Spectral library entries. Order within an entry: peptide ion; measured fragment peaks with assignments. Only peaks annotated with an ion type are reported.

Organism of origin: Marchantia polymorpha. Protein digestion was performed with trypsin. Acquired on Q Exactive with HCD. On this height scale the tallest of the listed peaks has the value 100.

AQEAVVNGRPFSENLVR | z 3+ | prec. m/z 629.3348
101.072, 2 "immonium Q"
102.055, 2 "immonium E"
120.081, 2 "immonium F"
172.108, 4 "a2+"
173.093, 2 "internal-EA-CO"
175.119, 16 "y1+"
183.077, 42 "b2-NH3+"
200.103, 62 "b2+"
201.088, 6 "internal-EA"
228.136, 2 "internal-NL"
258.109, 3 "internal-QE"
300.156, 4 "internal-EAV"
312.119, 7 "b3-NH3+"
329.146, 15 "b3+"
383.156, 3 "b4-NH3+"
400.184, 7 "b4+"
499.252, 2 "b5+"
501.315, 4 "y4+"
587.822, 8 "y10++"
636.331, 2 "y11-NH3++"
644.843, 19 "y11++"
694.378, 42 "y12++"
700.364, 7 "y6-NH3+"
735.396, 2 "y13-NH3++"
743.912, 28 "y13++"
779.430, 48 "y14++"
834.950, 5 "y15-H2O++"
835.443, 7 "y15-NH3++"
843.951, 100 "y15++"
899.470, 13 "y16-NH3++"
899.970, 16 "y16-NH3++ M+1"
961.509, 9 "y8+"
Match confidence: confident

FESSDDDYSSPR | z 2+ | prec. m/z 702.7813
120.081, 100 "immonium F"
136.077, 11 "immonium Y"
175.119, 7 "y1+"
223.108, 6 "internal-YS-CO"
249.124, 94 "a2+"
251.104, 7 "internal-YS"
272.173, 15 "y2+"
277.119, 42 "b2+"
359.204, 8 "y3+"
446.237, 14 "y4+"
609.299, 23 "y5+"
724.329, 14 "y6+"
839.352, 13 "y7+"
954.376, 13 "y8+"
1041.405, 15 "y9+"
1128.449, 72 "y10+"
Match confidence: confident